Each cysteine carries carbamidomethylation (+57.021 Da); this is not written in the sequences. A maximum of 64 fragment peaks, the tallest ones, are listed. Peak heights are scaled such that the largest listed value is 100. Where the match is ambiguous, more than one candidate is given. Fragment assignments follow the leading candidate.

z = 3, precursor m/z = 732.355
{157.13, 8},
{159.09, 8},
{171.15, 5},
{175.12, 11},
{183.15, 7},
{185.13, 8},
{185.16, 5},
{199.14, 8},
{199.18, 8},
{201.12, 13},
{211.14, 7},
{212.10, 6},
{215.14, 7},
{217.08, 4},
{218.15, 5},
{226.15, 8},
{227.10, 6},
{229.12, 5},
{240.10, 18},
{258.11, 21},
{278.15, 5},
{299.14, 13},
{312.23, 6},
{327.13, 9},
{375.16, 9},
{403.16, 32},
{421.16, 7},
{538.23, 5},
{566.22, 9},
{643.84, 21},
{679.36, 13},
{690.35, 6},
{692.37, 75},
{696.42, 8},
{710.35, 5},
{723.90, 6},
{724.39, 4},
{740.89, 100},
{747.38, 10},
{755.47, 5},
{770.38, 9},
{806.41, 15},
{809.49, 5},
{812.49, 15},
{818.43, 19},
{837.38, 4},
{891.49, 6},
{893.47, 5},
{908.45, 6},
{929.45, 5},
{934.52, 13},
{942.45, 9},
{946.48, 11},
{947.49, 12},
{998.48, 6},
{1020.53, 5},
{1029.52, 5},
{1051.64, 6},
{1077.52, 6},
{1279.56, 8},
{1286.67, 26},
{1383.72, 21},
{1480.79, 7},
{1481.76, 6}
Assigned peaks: 175.12 [y1]; 690.35 [y5]; 947.49 [y7]; 1286.67 [y10]; 643.84 [y10(2+)]; 1383.72 [y11]; 692.37 [y11(2+)]; 740.89 [y12(2+)]; 806.41 [y13(2+)]; 258.11 [b2]; 240.10 [b2-H2O]; 403.16 [b3-H2O]; 837.38 [b13-H2O(2+)]; 201.12 [internal-SI]; 217.08 [internal-ES]; 227.10 [internal-PE]; 299.14 [internal-YY-CO]; 327.13 [internal-YY]; 159.09 [immonium W]
Sequence: EQYYMPPPELEKWESIR
Posterior probability: 99%
Chemical formula: C101H147N23O30S; Monoisotopic mass: 2194.0405 Da; Explained intensity: 56%; From protein: Sodium/potassium-transporting ATPase subunit beta-2 (100120521, A0A7M7G561); Order taken from the database: E1-Q2, P8-L10, E11-K12, W13-I16

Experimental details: The sample material stems from Nasonia vitripennis. Peptides were produced with trypsin as the protease. Spectra from Q Exactive HF.